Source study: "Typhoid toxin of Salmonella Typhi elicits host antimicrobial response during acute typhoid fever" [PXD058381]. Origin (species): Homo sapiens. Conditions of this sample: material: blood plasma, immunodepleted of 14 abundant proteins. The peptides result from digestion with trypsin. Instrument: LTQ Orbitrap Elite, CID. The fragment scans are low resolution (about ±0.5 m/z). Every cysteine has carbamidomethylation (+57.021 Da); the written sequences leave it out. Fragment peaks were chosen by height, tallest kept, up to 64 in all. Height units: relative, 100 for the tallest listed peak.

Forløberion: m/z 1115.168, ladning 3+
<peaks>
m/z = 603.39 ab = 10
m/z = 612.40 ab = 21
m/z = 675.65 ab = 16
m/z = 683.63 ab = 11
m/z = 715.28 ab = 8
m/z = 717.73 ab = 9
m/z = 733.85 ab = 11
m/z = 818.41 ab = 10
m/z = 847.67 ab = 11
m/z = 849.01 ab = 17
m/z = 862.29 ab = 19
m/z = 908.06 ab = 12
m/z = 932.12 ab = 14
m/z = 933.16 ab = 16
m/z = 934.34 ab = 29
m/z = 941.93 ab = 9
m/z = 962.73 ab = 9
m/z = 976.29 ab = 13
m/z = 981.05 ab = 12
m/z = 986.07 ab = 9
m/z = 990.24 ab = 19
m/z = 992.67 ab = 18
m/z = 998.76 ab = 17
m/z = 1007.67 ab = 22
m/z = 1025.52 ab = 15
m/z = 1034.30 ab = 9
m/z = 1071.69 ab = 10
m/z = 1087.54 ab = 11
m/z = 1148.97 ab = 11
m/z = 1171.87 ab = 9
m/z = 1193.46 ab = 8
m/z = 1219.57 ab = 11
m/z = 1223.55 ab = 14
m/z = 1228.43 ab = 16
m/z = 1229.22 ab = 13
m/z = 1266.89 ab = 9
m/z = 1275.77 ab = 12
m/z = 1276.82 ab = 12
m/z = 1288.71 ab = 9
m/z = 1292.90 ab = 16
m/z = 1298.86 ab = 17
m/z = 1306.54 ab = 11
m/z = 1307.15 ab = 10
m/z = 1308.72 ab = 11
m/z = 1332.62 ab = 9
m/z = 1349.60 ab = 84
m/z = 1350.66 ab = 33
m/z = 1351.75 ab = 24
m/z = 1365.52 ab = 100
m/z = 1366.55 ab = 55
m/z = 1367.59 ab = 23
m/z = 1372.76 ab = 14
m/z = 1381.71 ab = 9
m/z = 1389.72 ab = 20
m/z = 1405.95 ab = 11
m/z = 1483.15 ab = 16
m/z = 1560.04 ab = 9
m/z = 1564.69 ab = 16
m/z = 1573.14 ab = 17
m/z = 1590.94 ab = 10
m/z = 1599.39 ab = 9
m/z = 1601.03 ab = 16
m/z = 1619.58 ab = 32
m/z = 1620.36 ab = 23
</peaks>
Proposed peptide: KDDIM[+15.9949]LDEGMLQSLMELPDQYNYGM[+15.9949]YAK
Probability: 0.40
Runners-up: KDDIMLDEGMLQSLM[+15.9949]ELPDQYNYGM[+15.9949]YAK (confidence 0.40); KDDIMLDEGM[+15.9949]LQSLMELPDQYNYGM[+15.9949]YAK (confidence 0.05)
From protein: Complement component C8 alpha chain (C8A, P07357) | Species: Homo sapiens | Observed mass: 3342.482 Da
Ions assigned for the leading candidate: b6-NH3 = 715.28; y7 = 862.29; b8 = 976.29; b17²⁺ = 990.24; y8 = 1025.52; y17²⁺ = 1034.30; b22²⁺ = 1298.86; y22²⁺ = 1306.54; y11 = 1365.52; y11 iso1 = 1366.55; b27²⁺ or y27-H2O²⁺ = 1599.39